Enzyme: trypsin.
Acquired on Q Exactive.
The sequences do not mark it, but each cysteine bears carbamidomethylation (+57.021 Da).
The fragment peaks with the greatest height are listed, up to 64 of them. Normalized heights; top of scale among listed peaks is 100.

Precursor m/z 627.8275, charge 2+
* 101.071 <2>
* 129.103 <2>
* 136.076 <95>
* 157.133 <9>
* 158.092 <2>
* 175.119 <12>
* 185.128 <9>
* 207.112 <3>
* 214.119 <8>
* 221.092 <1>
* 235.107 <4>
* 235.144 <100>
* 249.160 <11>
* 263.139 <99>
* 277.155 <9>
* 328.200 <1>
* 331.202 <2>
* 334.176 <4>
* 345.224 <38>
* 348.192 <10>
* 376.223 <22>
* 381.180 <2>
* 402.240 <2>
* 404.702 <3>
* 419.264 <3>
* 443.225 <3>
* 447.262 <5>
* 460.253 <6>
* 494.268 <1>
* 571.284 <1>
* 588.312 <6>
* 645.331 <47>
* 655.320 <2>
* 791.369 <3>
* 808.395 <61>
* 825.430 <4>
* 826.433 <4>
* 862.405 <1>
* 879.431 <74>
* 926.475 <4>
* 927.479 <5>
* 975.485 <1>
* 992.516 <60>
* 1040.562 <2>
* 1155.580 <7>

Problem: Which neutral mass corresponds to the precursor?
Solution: Computed: 1253.640 Da. Method: (m/z − 1.00728) × 2.

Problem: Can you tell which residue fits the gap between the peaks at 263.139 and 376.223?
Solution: Gap: 113.084 | Match: leucine or isoleucine (L/I) | Residue mass: 113.084

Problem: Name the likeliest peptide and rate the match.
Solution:
#1 VYLAYGQDGLR	99%

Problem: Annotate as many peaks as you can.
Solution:
  235.144 a2
  263.139 b2
  136.076 Imm-Y
  879.431 y8
  808.395 y7
  992.516 y9
  645.331 y6
  345.224 y3
  376.223 b3
  175.119 y1
  249.160 int. YL-CO
  348.192 int. YLA
  185.128 int. LA
  157.133 int. LA-CO
  277.155 int. YL
  1155.580 y10
  460.253 y4
  588.312 y5
  447.262 b4
  235.107 int. AY
  404.702 y7++
  207.112 int. AY-CO
  791.369 y7-NH3
  443.225 y4-NH3
  419.264 a4
  101.071 Imm-Q
  158.092 y1-NH3
  571.284 y5-NH3
  862.405 y8-NH3
  975.485 y9-NH3
  221.092 int. YG
  328.200 y3-NH3

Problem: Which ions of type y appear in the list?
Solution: y1, y3, y4, y5, y6, y7, y8, y9 and y10.

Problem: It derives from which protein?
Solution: Lipoprotein (MXAN_2423, Q1D9N0), residues 415 to 425.

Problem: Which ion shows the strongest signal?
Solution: The peak at m/z 235.144 comes from a2, that is, the first 2 residues (VY), charge 1+, minus CO.

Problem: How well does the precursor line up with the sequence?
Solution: The calculated m/z equals 627.8275; accordingly, the error equals 0.0 ppm.